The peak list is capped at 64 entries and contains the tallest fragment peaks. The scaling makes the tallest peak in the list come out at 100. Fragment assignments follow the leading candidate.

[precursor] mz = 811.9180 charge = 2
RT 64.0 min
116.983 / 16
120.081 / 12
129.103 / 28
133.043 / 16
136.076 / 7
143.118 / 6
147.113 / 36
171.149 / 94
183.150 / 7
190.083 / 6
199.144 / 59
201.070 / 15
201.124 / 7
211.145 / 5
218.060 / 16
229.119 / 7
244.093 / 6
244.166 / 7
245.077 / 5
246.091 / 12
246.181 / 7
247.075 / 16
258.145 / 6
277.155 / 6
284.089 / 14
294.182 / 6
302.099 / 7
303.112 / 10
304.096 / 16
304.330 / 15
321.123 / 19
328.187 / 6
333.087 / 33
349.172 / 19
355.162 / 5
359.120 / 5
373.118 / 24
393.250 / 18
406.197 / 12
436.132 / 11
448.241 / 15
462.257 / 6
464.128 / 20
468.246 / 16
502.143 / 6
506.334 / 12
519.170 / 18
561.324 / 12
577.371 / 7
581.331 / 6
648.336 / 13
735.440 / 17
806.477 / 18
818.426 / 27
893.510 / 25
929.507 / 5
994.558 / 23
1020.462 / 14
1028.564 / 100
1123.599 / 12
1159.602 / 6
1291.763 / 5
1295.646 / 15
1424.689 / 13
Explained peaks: 147.113: y1; 246.181: y2; 393.250: y3; 506.334: y4; 577.371: y5; 735.440: y7; 806.477: y8; 893.510: y9; 994.558: y10; 1123.599: y11; 1295.646: y13; 1424.689: y14; 199.144: b2; 328.187: b3; 129.103: y1-H2O; 171.149: a2; 284.089: internal EGD-H2O; 302.099: internal EGD; 120.081: imm. F
Top candidate: VVEGDETSASAALFVK [0.99]
Modifications: none | Theoretical neutral mass: 1621.8199 Da | Precursor error: +0.9 ppm | Intensity explained: 41% | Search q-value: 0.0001 | Precursor neutral mass: 1621.821 Da

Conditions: Proteins were digested with trypsin. Mass spectrometer used: Q Exactive.